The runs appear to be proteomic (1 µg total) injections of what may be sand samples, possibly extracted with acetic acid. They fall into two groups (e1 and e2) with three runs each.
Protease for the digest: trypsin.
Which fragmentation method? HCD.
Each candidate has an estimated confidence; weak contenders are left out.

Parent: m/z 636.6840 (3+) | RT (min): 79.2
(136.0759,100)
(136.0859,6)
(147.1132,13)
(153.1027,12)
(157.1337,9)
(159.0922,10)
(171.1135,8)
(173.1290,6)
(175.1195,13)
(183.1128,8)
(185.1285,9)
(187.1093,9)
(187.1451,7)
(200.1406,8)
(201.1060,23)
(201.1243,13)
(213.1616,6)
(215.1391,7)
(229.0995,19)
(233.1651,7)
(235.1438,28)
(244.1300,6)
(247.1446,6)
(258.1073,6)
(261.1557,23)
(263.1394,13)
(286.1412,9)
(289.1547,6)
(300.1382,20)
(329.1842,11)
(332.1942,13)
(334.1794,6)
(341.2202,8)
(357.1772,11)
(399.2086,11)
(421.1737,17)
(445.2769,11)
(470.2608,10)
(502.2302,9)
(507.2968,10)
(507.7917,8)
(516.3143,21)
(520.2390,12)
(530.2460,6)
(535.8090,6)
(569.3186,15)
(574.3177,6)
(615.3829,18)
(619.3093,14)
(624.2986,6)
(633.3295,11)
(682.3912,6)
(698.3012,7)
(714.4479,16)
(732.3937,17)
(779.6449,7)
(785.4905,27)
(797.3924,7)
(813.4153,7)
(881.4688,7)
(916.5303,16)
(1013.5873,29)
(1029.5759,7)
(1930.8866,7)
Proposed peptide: VYAADVLYPMAVVALANK (confident, 99%)
Modified residues: none | Monoisotopic mass: 1907.0227 Da | Precursor error: +3.9 ppm | Bond coverage: 15 of 17 | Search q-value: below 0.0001 | Observed mass: 1907.030 Da
Annotated peaks:
m/z 136.08: Y immonium
m/z 1013.59: y10
m/z 235.14: a2
m/z 785.49: y8
m/z 201.11: int PM-CO
m/z 261.16: y2
m/z 516.31: y5
m/z 300.14: int PMA
m/z 229.10: int PM
m/z 615.38: y6
m/z 732.39: b7
m/z 421.17: int YAAD
m/z 714.45: y7
m/z 916.53: y9
m/z 619.31: b6
m/z 332.19: y3
m/z 263.14: b2
m/z 147.11: y1
m/z 520.24: b5
m/z 445.28: y4
m/z 399.21: int PMAV
m/z 357.18: int AADV
m/z 507.30: y10++
m/z 157.13: int AL-CO
m/z 286.14: int ADV
m/z 502.23: b5-H2O
m/z 185.13: int AL
m/z 171.11: int AV
m/z 341.22: int AVVA
m/z 213.16: int VL
m/z 244.13: y2-NH3
m/z 334.18: b3
m/z 258.11: int AAD